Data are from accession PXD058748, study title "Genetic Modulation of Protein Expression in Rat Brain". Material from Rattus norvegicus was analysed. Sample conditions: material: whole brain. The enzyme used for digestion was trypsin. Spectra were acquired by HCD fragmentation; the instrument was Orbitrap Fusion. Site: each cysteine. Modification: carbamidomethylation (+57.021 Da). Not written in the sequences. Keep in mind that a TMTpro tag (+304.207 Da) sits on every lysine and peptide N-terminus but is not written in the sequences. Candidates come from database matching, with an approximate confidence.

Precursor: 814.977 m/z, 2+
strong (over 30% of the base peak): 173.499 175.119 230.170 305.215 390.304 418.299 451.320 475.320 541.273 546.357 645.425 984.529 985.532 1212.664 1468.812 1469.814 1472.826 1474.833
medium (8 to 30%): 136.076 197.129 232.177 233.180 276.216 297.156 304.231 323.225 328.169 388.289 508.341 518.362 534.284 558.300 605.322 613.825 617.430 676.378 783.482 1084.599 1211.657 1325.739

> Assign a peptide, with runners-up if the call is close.
IGAVPVMVPAQSR
Match probability: 0.99

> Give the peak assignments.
{"b_1": 418.299, "tag ion": 305.215, "a_1": 390.304, "b_3": 546.357, "b_4": 645.425, "y_9": 984.529, "y_5-NH3": 541.273, "b_2": 475.320, "y_1": 175.119, "y_5": 558.300, "PAQ internal": 297.156, "PVM internal": 328.169, "a_3": 518.362, "y_12": 1211.657, "a_4": 617.430}

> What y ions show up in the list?
y1, y5, y9 and y12.